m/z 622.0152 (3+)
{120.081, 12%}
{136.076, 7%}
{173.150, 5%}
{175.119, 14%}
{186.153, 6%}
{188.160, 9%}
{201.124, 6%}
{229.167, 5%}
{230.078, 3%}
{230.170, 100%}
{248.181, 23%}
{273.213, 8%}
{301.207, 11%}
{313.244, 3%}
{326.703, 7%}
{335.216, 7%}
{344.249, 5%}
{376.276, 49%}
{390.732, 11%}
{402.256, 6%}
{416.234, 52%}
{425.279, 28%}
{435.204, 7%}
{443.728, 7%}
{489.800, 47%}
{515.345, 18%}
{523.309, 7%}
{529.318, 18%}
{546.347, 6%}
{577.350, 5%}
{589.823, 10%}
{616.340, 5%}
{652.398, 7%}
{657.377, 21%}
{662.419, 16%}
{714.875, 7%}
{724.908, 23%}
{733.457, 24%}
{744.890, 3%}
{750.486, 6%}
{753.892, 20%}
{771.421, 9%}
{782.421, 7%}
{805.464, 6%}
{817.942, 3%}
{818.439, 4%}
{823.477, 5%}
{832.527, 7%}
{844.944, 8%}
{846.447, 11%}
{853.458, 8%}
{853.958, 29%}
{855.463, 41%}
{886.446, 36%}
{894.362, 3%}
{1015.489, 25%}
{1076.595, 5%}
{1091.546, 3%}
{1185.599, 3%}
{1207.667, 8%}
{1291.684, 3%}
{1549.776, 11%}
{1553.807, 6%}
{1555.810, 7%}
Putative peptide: [TMT6plex]-ADLQNDEVAFRK[TMT6plex]
Estimated probability: 99%
Calculated monoisotopic mass: 1863.0256 Da; Mass error: -1.0 ppm; Explained intensity: 60%; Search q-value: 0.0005; Protein's organism: Homo sapiens; Termini: one end was not made by the enzyme
Marked peaks: 120.08 -> Imm-F, 230.08 -> int(ND), 230.17 -> whole tag, 273.21 -> a1, 301.21 -> b1, 376.28 -> y1, 416.23 -> b2, 425.28 -> y5++, 489.80 -> y6++, 529.32 -> b3, 616.34 -> precursor-NH3+++, 657.38 -> b4, 662.42 -> y3-NH3, 724.91 -> y10++, 733.46 -> y4-NH3, 744.89 -> b11++, 750.49 -> y4, 771.42 -> b5, 782.42 -> y11++, 832.53 -> y5-NH3, 886.45 -> b6, 1015.49 -> b7, 1076.60 -> y7-NH3, 1185.60 -> b9, 1207.67 -> y8

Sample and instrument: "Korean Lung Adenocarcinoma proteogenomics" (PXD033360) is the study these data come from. Species sampled: Homo sapiens. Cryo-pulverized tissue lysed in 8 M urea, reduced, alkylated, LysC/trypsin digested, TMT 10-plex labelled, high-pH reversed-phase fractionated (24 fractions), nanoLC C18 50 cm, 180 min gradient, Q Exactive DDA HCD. Digest: trypsin. The instrument was Q Exactive, and the fragmentation method was HCD.